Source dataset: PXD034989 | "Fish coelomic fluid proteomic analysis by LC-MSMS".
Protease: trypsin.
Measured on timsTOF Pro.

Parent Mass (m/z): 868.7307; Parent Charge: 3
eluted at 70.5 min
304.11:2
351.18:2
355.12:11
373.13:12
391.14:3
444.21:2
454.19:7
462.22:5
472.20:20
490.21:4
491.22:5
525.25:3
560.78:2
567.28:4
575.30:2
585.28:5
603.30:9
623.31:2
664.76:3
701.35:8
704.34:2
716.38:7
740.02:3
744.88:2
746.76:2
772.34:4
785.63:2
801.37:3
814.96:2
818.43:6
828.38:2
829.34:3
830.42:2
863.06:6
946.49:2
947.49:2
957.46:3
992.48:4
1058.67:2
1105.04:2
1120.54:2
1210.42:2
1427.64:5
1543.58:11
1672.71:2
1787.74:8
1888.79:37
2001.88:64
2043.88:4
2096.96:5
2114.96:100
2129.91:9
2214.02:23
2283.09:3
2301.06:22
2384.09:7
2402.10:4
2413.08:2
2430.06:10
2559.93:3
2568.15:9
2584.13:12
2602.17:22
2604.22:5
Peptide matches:
1. DSTSVIITDNMFC[+57.0215]AGYQPDDAKR (confidence 99%)
PTMs: carbamidomethylation on C13; Calculated mass: 2603.1632 Da; Mass error: +2.7 ppm; Matched intensity: 72%; Bonds covered: 14 of 22; Observed mass: 2603.170 Da; Order taken from the database: D1-S2, N10-M11, F12-C13, Y16-Q17, P18-K22
Fragment assignments: 304.11 b3, 351.18 y6(2+), 373.13 b4-18, 391.14 b4, 444.21 int ITDN, 462.22 a5, 472.20 b5-18, 490.21 b5, 525.25 y9(2+), 560.78 y10(2+), 575.30 a6, 585.28 b6-18, 603.30 b6, 701.35 y6, 716.38 b7, 801.37 y21(3+), 863.06 parent-17(3+), 992.48 y8, 1120.54 y10, 1427.64 y12, 1672.71 y14, 1787.74 y15, 1888.79 y16, 2001.88 y17, 2096.96 y18-18, 2114.96 y18, 2214.02 y19, 2301.06 y20, 2384.09 y21-18, 2402.10 y21, 2430.06 b22